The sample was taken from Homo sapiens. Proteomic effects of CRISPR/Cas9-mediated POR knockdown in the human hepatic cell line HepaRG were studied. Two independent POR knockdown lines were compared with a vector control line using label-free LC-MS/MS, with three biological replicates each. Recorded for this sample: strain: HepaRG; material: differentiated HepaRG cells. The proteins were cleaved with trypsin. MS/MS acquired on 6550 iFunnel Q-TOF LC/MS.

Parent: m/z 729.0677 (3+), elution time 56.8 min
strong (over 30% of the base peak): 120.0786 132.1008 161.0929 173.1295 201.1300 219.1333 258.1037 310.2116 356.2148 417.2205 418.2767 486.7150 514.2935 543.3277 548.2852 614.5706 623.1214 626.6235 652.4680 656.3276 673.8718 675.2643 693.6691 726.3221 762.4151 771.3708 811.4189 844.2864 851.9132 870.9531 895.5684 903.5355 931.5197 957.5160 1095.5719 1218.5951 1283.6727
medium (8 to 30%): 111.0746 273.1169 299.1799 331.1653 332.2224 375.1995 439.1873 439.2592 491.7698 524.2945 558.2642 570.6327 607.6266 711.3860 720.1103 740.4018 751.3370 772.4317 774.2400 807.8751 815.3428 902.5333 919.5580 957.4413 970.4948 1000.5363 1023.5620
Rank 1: VPIPWVSGTSASTPVFGGILSL, 0.90
Modifications: none
Calculated mass: 2184.1831 Da
Precursor error: -0.8 ppm
Cleavages seen: 6 of 21
Source protein: Tripeptidyl-peptidase 1 (TPP1, O14773)
Order taken from the database: V1-I3, P4-A11, S12-T13, P14-I19
Ions assigned:
- imm(F), 120.08
- y1, 132.10
- y2, 219.13
- b3, 310.21
- y3, 332.22
- y9, 902.53
- b11, 1095.57
- b13, 1283.67